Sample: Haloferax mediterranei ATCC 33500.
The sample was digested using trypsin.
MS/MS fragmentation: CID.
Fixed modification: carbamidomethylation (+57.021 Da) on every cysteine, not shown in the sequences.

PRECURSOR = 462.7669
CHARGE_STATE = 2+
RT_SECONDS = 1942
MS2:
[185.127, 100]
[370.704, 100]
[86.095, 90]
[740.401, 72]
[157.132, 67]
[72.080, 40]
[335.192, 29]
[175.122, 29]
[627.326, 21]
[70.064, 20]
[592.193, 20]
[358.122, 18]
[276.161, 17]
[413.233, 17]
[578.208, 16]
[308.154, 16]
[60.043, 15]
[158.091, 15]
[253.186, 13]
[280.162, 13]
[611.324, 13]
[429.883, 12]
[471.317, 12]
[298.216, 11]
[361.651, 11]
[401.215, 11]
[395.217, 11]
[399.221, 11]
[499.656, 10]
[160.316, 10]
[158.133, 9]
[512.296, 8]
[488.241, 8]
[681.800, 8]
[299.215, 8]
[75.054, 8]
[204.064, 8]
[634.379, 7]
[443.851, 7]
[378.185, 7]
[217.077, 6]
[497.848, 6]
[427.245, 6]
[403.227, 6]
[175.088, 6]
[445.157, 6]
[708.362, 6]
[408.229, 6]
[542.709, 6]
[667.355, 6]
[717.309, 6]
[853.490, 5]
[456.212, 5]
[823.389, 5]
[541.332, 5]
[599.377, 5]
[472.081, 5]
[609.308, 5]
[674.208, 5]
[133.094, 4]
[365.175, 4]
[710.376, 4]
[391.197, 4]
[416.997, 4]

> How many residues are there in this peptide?
The peptide is 8 residues long.

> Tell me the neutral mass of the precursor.
923.519 Da, from (m/z − 1.00728) × 2.

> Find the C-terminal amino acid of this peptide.
It is arginine (R).

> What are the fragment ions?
[(175.122, "y1 +R"), (276.161, "y2 +T"), (512.296, "y4 +VH"), (627.326, "y5 +D"), (740.401, "y6 +L"), (370.704, "y6^2"), (853.490, "y7 +I"), (427.245, "y7^2"), (185.127, "b2 +AI"), (298.216, "b3 +L"), (413.233, "b4 +D"), (158.091, "y1-NH3"), (395.217, "y3-H2O"), (609.308, "y5-H2O"), (157.132, "a2"), (72.080, "imm V"), (86.095, "imm L/I")]

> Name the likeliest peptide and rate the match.
AILDVHTR (prob. 99%)

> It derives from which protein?
AAA family ATPase (spoVK, I3R831), residues 640 to 647.

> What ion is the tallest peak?
m/z 185.127 corresponds to b2, i.e. the first 2 residues (AI), charge 1+.

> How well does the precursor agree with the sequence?
We calculate m/z 462.7667, so the error is +0.4 ppm.